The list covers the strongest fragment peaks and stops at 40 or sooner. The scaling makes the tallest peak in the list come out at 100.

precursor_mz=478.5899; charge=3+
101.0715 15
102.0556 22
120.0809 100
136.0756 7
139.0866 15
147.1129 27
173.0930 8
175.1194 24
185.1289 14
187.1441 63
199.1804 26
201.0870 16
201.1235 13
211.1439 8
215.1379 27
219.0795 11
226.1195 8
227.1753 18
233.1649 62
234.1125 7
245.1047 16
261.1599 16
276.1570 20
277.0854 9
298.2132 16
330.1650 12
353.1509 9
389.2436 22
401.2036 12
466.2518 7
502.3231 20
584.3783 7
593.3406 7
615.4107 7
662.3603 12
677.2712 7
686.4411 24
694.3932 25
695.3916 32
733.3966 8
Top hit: TLDAM(ox)EAALLLEK
Posterior probability: 99%
PTMs: oxidation on M5; Formula: C62H108N14O22S; Calculated monoisotopic mass: 1432.7483 Da; Share of listed intensity explained: 36%; Backbone bonds with an ion: 10 of 12; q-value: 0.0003
Peak assignments: 102.06 immonium E | 147.11 y1 | 187.14 a2 | 215.14 b2 | 276.16 y2 | 298.21 internal ALL | 330.17 b3 | 389.24 y3 | 401.20 b4 | 502.32 y4 | 615.41 y5 | 677.27 b6 | 686.44 y6

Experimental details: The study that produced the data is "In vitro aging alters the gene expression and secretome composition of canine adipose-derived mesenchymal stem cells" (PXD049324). Biological source: Canis lupus familiaris. Protein cleavage by trypsin. Measured on Q Exactive Plus.